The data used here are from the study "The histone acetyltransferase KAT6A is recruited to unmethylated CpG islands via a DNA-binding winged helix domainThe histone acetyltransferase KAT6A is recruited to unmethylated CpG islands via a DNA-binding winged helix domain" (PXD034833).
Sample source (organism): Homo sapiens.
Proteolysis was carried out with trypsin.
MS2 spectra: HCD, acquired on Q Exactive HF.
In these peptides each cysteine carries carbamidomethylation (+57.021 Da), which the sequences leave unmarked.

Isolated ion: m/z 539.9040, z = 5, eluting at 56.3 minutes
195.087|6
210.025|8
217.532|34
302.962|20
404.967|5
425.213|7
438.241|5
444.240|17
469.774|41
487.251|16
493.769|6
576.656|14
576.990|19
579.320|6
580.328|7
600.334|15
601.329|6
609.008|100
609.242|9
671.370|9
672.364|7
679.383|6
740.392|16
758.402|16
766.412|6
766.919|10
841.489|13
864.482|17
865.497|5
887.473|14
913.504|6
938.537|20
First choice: KADTALASIPPVAEGKAHPPTQILNR [90%]
Molecular formula: C119H199N35O36
Calculated mass: 2694.4817 Da
Matched intensity: 64%
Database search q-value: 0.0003
Stretches of unproven order: K1-A5, P11-V12, A13-H18, P20-R26
Matched peaks: 469.774 y8^2, 487.251 b5, 576.656 y16^3, 576.990 y16^3+i, 600.334 b6, 609.008 y17^3, 671.370 b7, 740.392 b8-18, 758.402 b8, 766.412 y14^2, 766.919 b16-17^2, 841.489 y7, 864.482 y16^2, 938.537 y8